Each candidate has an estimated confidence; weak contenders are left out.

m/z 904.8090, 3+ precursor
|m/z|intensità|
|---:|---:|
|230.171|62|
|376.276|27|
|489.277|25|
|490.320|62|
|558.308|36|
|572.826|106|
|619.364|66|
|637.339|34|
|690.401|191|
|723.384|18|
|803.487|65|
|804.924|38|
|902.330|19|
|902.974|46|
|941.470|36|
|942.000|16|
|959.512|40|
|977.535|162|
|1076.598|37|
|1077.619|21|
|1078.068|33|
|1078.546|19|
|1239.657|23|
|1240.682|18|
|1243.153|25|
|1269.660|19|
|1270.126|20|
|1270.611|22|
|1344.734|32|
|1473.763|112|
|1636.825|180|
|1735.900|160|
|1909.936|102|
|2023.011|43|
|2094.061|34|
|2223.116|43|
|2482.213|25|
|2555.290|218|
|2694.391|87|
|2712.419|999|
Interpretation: (tmt)-NVDK(tmt)NDEAEYVC(pam)IAENK(tmt)
Confidence: confident
Mods: a TMT 6/10/11-plex tag on the N-terminus, a TMT 6/10/11-plex tag on K4, propionamide on C12 and a TMT 6/10/11-plex tag on K17 | Error: +0.3 ppm | Share of listed intensity explained: 81% | Bond coverage: 12 of 16 | Protein: Neural cell adhesion molecule 1 (Ncam1, P13595) | Location: 277-293 | Stretches of unproven order: N1-D3, K4-D6
Peak annotations:
| m/z | ion |
|---|---|
| 230.171 | tag ion |
| 376.276 | y1 |
| 489.277 | y6^2+ |
| 490.320 | y2 |
| 558.308 | b3 |
| 572.826 | b6^2+ |
| 619.364 | y3 |
| 637.339 | b7^2+ |
| 690.401 | y4 |
| 803.487 | y5 |
| 959.512 | y6-H2O |
| 977.535 | y6 |
| 1076.598 | y7 |
| 1078.068 | y14^2+ |
| 1239.657 | y8 |
| 1344.734 | b8 |
| 1473.763 | b9 |
| 1636.825 | b10 |
| 1735.900 | b11 |
| 1909.936 | b12 |
| 2023.011 | b13 |
| 2094.061 | b14 |
| 2223.116 | b15 |
| 2712.419 | prec |

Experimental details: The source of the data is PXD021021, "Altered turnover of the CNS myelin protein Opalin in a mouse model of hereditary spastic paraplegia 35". Origin (species): Mus musculus. Conditions of this sample: material: brain myelin; mixed conditions: wild type and FA2H knockout at 6, 13 and 17 months. Protease used: trypsin. Spectra from LTQ Orbitrap Velos. Fragment peaks have been charge-reduced to 1+ wherever their charge could be determined.